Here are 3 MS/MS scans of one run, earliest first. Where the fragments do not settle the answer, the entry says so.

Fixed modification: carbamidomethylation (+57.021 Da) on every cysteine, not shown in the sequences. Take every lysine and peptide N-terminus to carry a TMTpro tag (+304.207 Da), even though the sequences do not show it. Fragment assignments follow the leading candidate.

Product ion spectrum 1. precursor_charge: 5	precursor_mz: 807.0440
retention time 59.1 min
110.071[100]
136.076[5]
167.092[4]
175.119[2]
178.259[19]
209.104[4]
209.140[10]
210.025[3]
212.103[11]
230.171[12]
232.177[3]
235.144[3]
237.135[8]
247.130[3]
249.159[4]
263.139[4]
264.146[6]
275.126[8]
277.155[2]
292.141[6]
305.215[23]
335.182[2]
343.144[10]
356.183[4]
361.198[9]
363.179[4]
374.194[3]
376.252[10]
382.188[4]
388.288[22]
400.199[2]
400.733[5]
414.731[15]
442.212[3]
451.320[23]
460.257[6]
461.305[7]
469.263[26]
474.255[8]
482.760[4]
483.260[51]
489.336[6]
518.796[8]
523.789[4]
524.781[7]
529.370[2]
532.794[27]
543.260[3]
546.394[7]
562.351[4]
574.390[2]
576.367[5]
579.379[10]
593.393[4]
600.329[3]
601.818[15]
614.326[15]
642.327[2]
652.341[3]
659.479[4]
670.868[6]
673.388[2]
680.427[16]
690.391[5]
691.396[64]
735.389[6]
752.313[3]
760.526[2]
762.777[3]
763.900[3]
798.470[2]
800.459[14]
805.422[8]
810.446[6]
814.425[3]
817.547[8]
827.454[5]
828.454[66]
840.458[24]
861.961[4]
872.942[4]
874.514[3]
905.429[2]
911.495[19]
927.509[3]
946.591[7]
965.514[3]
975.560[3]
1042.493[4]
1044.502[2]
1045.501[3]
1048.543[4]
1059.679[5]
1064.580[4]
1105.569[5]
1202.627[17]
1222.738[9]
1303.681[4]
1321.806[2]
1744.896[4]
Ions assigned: {"H immonium": 110.071, "Y immonium": 136.076, "internal-HA": 209.104, "internal-HV-CO": 209.140, "internal-PN": 212.103, "internal-VY-CO": 235.144, "internal-HV": 237.135, "internal-HH-CO": 247.130, "internal-YL-CO": 249.159, "internal-VY": 263.139, "internal-HH": 275.126, "internal-YL": 277.155, "internal-PGH": 292.141, "tag ion": 305.215, "internal-PNM": 343.144, "internal-PGHA": 363.179, "internal-HHV": 374.194, "b1": 376.252, "internal-HVY": 400.199, "b5++": 414.731, "internal-PNMV": 442.212, "y1": 451.320, "b6-H2O++": 474.255, "b6++": 483.260, "b2": 489.336, "b7-H2O++": 523.789, "y6++": 524.781, "b7++": 532.794, "internal-PNMVT": 543.260, "internal-LK": 546.394, "y2-NH3": 562.351, "b3": 576.367, "y2": 579.379, "y8++": 601.818, "b8++": 614.326, "y9++": 652.341, "internal-LLK": 659.479, "b9++": 670.868, "b4-H2O": 673.388, "y3": 680.427, "b4": 691.396, "b10++": 735.389, "internal-TLLK": 760.526, "b15+++": 762.777, "b11++": 763.900, "a5": 800.459, "b12-H2O++": 805.422, "b5-H2O": 810.446, "b12++": 814.425, "b5": 828.454, "y4": 840.458, "b13-H2O++": 861.961, "y13++": 872.942, "y5": 911.495, "b14++": 927.509, "b6": 965.514, "b7": 1064.580, "y7": 1105.569, "y8": 1202.627, "y9": 1303.681, "y13": 1744.896}
Best candidate: ALSDHHVYLEGTLLKPNMVTPGHACTQK with an M+1 precursor
How sure: almost certain, 99%
Modifications: only the fixed ones | Monoisotopic mass: 4029.1750 Da | Intensity explained: 76% | Measured neutral mass: 4030.184 Da (M+1 peak)

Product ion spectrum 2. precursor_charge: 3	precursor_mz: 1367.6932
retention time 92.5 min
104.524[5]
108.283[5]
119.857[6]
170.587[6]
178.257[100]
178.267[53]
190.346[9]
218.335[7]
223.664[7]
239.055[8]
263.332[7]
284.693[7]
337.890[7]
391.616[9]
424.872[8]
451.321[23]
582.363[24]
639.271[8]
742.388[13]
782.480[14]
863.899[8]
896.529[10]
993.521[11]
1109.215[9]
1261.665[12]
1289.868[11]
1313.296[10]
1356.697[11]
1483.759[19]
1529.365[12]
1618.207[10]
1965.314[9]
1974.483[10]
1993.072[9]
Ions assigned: {"y1": 451.321, "y2": 582.363, "b9++": 742.388, "y4": 782.480, "y5": 896.529, "y8": 1261.665, "b9": 1483.759}
Best candidate: FRCPETLFQPSFIGMESAGIHETTYNSIMK with an M+1 precursor
How sure: about even, 60%
Runners-up: anything else [about even, 40%]
Measured neutral mass: 4100.058 Da (M+1 peak)

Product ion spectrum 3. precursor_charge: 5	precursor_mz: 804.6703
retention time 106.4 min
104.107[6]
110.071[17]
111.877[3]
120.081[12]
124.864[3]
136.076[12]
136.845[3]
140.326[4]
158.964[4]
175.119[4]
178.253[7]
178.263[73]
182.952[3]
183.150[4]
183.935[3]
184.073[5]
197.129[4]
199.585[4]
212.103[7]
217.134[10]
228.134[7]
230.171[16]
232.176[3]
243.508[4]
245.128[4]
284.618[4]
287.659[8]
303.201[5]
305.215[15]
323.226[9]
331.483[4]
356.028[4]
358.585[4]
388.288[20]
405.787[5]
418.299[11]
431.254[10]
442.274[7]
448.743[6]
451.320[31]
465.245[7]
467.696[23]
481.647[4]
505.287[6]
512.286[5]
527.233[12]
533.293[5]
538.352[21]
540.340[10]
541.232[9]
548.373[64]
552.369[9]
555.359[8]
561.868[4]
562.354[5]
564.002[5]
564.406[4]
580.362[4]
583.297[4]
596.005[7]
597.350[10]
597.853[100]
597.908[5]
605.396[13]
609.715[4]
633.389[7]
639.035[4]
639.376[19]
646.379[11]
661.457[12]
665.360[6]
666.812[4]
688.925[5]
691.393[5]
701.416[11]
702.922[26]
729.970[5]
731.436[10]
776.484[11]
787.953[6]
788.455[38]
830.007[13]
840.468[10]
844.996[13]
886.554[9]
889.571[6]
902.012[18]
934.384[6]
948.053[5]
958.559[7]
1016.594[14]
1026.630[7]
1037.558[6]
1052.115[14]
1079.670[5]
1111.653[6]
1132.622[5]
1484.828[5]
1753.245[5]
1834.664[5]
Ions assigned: {"H immonium": 110.071, "internal-NI": 228.134, "tag ion": 305.215, "b1": 418.299, "y1": 451.320, "b4++": 540.340, "y2": 548.373, "internal-EK": 562.354, "b5++": 597.853, "internal-AEK": 633.389, "b6++": 646.379, "y3": 661.457, "b7++": 702.922, "y7++": 729.970, "b8++": 731.436, "y4": 776.484, "b9++": 788.455, "y9++": 830.007, "b10++": 844.996, "y10++": 886.554, "y5": 889.571, "b11++": 902.012, "b12++": 958.559, "y12++": 1016.594, "y6": 1026.630, "y13++": 1052.115, "b4": 1079.670}
Best candidate: LNKDDPIGNINLAMEIAEKHLDIPK with an M+1 precursor
How sure: almost certain, 99%
Modifications: only the fixed ones | Monoisotopic mass: 4017.3079 Da | Intensity explained: 46% | Protein's organism: Mus musculus | Measured neutral mass: 4018.315 Da (M+1 peak)

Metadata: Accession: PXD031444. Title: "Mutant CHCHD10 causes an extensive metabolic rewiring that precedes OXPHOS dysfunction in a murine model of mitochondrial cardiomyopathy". The biological material was derived from Mus musculus. Sample conditions: material: heart. The proteins were cleaved with trypsin. The fragmentation method was HCD, and the measurements were made on Orbitrap Fusion Lumos.